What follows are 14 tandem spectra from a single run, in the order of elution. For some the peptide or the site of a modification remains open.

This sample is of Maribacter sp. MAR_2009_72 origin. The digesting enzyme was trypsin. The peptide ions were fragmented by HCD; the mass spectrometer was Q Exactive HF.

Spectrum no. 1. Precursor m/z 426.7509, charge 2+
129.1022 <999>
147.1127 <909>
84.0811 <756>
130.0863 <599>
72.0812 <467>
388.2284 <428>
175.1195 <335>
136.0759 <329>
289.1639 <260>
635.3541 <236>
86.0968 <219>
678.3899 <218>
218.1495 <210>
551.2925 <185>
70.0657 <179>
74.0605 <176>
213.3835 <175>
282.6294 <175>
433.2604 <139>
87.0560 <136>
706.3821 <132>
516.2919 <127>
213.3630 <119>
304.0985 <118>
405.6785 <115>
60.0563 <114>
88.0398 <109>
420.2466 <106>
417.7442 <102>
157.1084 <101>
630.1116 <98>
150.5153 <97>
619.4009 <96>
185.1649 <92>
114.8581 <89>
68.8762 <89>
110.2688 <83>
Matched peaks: no assignments
Top candidate: unidentified

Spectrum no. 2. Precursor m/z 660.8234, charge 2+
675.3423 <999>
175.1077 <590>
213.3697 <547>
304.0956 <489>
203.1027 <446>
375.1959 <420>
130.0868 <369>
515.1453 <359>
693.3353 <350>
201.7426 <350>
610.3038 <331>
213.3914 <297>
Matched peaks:
675.3423 y6
610.3038 y11^2
203.1027 b2 +TT
130.0868 y1-NH3
175.1077 a2
Top candidate: TTENTVTNNQAK
Estimated confidence: 0.80

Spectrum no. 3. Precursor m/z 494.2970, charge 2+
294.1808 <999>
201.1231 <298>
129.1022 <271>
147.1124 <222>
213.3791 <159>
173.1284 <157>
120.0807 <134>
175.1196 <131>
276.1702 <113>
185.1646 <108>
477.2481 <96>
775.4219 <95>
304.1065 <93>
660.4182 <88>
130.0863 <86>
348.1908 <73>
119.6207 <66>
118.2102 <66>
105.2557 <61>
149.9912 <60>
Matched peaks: no assignments
Top candidate: unidentified

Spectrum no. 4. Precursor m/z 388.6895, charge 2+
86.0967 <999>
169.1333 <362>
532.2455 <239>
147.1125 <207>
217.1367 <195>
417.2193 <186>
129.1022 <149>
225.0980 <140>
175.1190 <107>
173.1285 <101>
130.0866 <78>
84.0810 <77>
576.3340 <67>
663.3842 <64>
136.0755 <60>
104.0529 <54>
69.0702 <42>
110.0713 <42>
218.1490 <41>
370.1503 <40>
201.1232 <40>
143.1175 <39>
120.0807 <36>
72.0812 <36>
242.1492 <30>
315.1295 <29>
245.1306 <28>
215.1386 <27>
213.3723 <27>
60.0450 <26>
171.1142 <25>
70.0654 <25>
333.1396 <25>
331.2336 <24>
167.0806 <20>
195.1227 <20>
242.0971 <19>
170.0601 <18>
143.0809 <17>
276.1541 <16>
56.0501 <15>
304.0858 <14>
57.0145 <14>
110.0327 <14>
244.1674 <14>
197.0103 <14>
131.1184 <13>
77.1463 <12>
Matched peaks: no assignments
Top candidate: unassigned

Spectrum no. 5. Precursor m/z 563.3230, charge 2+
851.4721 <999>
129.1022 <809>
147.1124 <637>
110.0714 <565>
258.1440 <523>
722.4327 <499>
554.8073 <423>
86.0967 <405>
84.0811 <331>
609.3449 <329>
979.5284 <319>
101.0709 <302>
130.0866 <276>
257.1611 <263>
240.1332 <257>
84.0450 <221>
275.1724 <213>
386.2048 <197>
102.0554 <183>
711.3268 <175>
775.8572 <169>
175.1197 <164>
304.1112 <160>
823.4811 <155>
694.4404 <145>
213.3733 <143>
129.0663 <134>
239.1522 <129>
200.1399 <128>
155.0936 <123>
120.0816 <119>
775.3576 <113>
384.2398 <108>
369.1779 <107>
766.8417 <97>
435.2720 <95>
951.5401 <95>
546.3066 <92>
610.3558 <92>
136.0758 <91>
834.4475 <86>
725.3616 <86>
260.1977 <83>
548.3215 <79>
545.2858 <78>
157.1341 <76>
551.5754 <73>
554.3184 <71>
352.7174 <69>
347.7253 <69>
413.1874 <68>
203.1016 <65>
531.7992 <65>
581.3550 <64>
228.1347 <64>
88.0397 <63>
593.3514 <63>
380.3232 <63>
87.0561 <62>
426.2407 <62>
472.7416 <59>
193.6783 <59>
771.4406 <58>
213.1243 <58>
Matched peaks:
147.1124 y1 +K
275.1724 y2 +Q
228.1347 b2 +NL
384.2398 b3 +R
609.3449 b6 +GPA
722.4327 b7 +L
851.4721 b8 +E
426.2407 b8^2
979.5284 b9 +Q
129.1022 y1-H2O
130.0866 y1-NH3
257.1611 y2-H2O
258.1440 y2-NH3
386.2048 y3-H2O
352.7174 b7-H2O^2
834.4475 b8-NH3
87.0561 a1
200.1399 a2
581.3550 a6
694.4404 a7
823.4811 a8
951.5401 a9
554.3184 prec-H2O^2
554.8073 prec-NH3^2
84.0450 imm E-H2O
84.0811 imm K-NH3
86.0967 imm L/I
101.0709 imm Q
102.0554 imm E
Top candidate: NLRGPALEQK
Estimated confidence: 0.90
Modified residues: none; Formula: C48H84N16O15; Mass error: +1.1 ppm; Matched intensity: 67%; Order not fixed by the main ion series: N1-L2, G4-A6

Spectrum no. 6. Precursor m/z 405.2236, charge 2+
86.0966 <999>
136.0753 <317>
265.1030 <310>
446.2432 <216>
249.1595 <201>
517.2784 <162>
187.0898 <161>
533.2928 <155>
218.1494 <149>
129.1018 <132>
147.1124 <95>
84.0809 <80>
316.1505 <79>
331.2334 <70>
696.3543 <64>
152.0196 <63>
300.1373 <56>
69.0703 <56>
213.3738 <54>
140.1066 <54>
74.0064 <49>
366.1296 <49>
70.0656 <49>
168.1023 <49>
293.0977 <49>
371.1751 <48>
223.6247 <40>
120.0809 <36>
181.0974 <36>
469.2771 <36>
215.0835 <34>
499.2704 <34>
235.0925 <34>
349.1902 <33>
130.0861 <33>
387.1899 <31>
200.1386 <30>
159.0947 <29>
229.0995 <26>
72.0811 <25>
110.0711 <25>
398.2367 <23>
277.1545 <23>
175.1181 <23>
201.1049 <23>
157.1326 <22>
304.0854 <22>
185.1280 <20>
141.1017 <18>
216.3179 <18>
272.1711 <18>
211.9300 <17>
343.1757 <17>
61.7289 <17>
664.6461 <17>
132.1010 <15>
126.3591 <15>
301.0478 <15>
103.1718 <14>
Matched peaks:
147.1124 y1 +K
218.1494 y2 +A
331.2334 y3 +L
533.2928 y5 +SD
696.3543 y6 +Y
277.1545 b2 +IY
129.1018 y1-H2O
130.0861 y1-NH3
200.1386 y2-H2O
249.1595 a2
157.1326 LA-CO internal
185.1280 LA internal
316.1505 SDL internal
366.1296 YSD internal
387.1899 SDLA internal
84.0809 imm K-NH3
86.0966 imm L/I
136.0753 imm Y
Top candidate: IYSDLAK
Estimated confidence: 0.70
Runners-up: LYSDIAK [0.10]

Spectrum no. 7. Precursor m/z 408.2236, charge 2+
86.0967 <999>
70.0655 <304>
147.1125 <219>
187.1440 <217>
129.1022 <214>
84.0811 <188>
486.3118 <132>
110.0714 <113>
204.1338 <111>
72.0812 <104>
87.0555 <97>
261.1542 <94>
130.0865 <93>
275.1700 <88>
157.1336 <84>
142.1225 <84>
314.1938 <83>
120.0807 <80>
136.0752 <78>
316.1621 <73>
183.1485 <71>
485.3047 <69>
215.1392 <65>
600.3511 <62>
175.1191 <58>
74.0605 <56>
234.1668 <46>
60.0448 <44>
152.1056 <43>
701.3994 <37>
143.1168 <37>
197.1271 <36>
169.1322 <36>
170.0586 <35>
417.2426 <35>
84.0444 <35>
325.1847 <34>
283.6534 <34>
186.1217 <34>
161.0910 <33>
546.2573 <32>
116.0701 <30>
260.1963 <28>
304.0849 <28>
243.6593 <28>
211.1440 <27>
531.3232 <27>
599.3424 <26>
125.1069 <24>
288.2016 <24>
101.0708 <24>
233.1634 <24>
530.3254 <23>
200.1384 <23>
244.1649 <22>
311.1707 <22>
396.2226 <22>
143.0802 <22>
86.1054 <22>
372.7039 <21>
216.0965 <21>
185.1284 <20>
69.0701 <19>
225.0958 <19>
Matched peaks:
175.1191 y1 +R
288.2016 y2 +I
486.3118 y4 +PT
243.6593 y4^2
600.3511 y5 +N
701.3994 y6 +T
216.0965 b2 +NT
87.0555 a1
70.0655 imm P
74.0605 imm T
86.0967 imm L/I
Top candidate: NTNPTIR
Estimated confidence: 0.65

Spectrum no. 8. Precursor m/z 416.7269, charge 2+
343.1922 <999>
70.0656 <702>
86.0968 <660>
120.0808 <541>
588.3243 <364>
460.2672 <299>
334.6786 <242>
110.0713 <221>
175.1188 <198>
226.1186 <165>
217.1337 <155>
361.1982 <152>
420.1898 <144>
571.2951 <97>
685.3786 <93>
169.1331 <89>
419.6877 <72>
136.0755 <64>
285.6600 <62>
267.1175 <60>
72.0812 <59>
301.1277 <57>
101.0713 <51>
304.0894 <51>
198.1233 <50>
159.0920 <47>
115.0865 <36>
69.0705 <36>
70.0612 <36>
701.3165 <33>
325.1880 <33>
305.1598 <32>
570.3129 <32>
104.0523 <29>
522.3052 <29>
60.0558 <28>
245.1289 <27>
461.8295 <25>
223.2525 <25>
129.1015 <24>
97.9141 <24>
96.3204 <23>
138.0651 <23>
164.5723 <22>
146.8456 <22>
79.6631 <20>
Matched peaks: no assignments
Top candidate: none found

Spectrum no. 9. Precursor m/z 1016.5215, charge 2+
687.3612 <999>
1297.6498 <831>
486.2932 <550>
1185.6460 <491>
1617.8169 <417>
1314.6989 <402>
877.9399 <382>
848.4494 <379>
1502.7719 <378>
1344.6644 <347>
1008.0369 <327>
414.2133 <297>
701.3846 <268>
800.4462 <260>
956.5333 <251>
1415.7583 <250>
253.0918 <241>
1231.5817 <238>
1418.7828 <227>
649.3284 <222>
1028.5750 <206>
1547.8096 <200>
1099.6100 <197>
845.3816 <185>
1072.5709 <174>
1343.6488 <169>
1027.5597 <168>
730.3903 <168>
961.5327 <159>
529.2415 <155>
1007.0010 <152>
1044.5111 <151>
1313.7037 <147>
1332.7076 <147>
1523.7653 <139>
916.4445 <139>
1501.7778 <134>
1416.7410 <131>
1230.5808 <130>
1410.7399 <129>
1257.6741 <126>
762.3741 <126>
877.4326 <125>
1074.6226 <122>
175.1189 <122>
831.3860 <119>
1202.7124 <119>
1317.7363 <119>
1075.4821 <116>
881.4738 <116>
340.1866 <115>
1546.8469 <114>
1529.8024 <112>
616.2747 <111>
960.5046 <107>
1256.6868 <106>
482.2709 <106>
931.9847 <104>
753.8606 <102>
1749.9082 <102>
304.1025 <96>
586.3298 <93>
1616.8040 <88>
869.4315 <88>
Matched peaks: no assignments
Top candidate: no peptide assigned
Seems to contain ions of: LGTSQQTDKLIFGGTPLEK (2+), giving y4 486.2932, y7 701.3846, b8 831.3860, y8 848.4494, y9 961.5327, y10 1074.6226, b11 1185.6460, y11 1202.7124, y12 1317.7363, b12 1332.7076, y13 1418.7828, y14 1546.8469, b15 1547.8096

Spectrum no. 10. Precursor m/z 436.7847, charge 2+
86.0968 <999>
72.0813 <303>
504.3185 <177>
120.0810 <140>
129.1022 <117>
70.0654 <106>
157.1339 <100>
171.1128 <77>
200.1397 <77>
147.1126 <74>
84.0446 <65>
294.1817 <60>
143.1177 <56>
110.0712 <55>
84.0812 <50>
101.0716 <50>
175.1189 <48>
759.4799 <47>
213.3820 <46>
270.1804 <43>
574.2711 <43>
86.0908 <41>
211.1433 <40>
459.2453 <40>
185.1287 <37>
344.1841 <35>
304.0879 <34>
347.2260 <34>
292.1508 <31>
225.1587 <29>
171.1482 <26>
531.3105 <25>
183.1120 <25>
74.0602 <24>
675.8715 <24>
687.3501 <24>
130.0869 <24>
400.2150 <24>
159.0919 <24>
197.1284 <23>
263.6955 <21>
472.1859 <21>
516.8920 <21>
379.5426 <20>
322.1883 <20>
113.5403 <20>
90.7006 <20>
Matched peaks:
147.1126 y1 +K
294.1817 y2 +F
504.3185 y4 +PI
759.4799 y7 +GVV
171.1128 b2 +LG
270.1804 b3 +V
129.1022 y1-H2O
130.0869 y1-NH3
143.1177 a2
197.1284 VP internal
211.1433 PI internal
70.0654 imm P
72.0813 imm V
84.0812 imm K-NH3
86.0968 imm L/I
120.0810 imm F
Top candidate: LGVVPIFK
Estimated confidence: 0.90
Modified residues: none; Formula: C44H73N9O9; Mass error: +2.0 ppm; Matched intensity: 68%; Order not fixed by the main ion series: P5-I6

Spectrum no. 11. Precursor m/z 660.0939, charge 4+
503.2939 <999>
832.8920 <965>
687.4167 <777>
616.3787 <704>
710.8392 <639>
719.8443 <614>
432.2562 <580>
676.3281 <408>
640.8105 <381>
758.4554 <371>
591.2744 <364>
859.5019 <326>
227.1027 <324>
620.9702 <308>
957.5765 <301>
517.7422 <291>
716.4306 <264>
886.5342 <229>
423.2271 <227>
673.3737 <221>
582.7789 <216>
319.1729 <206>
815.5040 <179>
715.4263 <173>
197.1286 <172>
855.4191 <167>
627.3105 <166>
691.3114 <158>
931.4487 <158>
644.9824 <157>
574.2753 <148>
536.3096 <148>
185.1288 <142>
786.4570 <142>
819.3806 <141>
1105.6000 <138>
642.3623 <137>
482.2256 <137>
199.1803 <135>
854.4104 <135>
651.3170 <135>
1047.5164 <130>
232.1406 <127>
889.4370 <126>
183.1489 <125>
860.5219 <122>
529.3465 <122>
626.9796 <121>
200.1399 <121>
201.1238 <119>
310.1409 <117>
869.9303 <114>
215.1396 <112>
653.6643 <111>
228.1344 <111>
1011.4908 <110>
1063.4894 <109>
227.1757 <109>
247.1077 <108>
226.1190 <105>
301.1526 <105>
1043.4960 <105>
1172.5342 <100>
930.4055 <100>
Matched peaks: no assignments
Top candidate: no reliable match

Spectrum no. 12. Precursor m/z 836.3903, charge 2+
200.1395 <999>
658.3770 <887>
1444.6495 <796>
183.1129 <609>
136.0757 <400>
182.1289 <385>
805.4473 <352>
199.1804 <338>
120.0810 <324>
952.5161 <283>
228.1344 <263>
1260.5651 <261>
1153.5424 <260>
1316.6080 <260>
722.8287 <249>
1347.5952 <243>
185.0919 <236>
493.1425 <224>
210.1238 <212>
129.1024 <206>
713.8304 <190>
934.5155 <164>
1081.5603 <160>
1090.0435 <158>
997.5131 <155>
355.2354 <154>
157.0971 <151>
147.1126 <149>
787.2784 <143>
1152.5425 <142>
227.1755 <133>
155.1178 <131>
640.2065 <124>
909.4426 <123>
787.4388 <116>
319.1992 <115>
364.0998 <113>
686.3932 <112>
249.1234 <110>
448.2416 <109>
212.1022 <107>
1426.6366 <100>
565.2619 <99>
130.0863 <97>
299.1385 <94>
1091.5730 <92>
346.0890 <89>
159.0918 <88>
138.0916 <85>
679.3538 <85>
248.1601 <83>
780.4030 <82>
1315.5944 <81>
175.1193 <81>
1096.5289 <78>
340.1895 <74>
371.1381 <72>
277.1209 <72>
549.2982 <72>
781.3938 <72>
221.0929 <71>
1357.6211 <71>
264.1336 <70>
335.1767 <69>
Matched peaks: no assignments
Top candidate: no reliable match

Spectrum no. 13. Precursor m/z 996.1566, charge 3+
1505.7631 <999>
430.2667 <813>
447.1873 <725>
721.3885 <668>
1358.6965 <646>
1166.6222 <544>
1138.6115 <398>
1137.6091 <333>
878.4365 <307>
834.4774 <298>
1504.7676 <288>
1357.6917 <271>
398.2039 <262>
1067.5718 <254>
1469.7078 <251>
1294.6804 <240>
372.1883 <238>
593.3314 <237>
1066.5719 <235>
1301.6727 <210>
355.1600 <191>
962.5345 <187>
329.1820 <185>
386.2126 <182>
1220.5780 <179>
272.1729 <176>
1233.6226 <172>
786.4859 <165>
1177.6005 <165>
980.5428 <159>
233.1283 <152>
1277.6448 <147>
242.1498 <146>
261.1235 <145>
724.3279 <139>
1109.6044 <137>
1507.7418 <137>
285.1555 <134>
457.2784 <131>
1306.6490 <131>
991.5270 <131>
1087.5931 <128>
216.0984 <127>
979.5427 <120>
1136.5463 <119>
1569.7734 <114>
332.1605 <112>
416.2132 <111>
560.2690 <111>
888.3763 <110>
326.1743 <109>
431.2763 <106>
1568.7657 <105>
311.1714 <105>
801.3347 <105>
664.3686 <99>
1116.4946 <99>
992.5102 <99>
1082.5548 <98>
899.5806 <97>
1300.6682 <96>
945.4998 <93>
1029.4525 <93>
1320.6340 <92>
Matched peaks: no assignments
Top candidate: no peptide assigned

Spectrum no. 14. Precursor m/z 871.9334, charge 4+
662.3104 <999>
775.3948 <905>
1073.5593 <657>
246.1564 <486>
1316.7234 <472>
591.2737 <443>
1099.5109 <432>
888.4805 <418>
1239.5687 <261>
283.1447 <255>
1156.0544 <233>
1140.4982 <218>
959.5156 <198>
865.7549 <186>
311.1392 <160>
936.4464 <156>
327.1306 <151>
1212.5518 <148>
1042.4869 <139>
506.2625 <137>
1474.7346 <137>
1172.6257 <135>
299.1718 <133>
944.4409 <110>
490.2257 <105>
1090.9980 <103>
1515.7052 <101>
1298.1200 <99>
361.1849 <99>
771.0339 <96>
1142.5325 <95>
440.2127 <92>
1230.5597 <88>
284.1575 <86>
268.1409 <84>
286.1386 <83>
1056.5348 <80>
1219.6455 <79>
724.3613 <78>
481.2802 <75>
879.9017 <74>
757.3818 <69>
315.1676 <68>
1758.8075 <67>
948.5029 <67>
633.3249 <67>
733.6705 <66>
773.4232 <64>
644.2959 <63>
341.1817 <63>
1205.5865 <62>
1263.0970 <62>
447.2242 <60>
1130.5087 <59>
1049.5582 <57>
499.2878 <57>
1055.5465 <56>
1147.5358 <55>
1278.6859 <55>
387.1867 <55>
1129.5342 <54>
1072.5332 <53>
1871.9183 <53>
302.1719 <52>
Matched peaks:
246.1564 y2 +AR
361.1849 y3 +D
490.2257 y4 +E
591.2737 y5 +T
662.3104 y6 +A
311.1392 b2 +FY
1140.4982 b9
1239.5687 b10 +V
944.4409 b15^2
644.2959 y6-H2O
283.1447 a2
299.1718 NAL internal
327.1306 PDN internal
440.2127 LPDN internal
506.2625 DVKY internal
Top candidate: FYLDDNRTDVKYEDLPDNLVNALVATEDAR
Estimated confidence: 0.75
Runners-up: FYLDDNRTDVKYEDLPDNLVNAVLATEDAR [0.15]